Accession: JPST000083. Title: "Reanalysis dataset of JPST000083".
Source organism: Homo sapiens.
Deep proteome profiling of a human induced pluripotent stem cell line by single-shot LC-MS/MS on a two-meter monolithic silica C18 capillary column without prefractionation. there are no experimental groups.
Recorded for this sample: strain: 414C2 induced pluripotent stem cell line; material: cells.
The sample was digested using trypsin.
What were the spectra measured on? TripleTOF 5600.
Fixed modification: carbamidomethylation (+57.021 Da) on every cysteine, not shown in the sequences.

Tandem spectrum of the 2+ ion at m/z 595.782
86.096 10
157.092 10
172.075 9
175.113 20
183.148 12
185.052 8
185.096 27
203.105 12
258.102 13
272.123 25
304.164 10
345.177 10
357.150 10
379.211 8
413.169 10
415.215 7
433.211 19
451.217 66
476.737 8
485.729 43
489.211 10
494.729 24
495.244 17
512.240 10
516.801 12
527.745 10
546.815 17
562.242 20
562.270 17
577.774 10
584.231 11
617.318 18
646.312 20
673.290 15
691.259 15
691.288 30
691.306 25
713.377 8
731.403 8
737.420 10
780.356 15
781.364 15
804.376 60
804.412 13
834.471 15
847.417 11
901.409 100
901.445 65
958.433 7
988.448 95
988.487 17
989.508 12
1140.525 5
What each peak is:
304.164 → y2
433.211 → y3
562.242 → y4
691.288 → y5
804.376 → y6
901.409 → y7
451.217 → y7^2
988.448 → y8
494.729 → y8^2
203.105 → b2
673.290 → y5-18
485.729 → y8-18^2
185.096 → b2-18
272.123 → b3-18
86.096 → imm(L/I)
Peptide call: TTSPLEEEER
Est. probability: 99%
Next best: none
Modified residues: none
Molecular formula: C48H79N13O22
Calculated mass: 1189.5463 Da
Intensity explained: 52%
Species: Homo sapiens
Measured neutral mass: 1189.549 Da